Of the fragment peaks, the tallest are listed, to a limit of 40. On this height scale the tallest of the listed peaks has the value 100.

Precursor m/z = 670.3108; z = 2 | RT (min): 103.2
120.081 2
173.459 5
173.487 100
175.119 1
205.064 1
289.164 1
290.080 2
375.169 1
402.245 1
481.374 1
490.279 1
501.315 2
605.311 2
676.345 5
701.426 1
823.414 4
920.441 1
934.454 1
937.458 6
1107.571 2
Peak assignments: y1 +R 175.119, y4 +LMA 490.279, y5 +D 605.311, y6 +A 676.345, y7 +F 823.414, y8 +N 937.458, y10 +GL 1107.571, b3 +AC(+58.01)G 290.080, y8-NH3 920.441, a2 205.064, imm. F 120.081
Likeliest peptide: AC(+58.01)GLNFADLMAR
Estimated probability: 99%
Close rivals: -
Modified residues: carboxymethylation on C2
Calculated monoisotopic mass: 1338.6060 Da
Intensity explained: 19%
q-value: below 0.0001
Neutral mass: 1338.607 Da
Residues the ladder does not order: A1-C2, L9-A11

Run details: Species of origin: Sus scrofa. Recorded for this sample: material: vocal fold; treatment: native (not decellularized). The sample was digested using trypsin. Instrument | Orbitrap Fusion.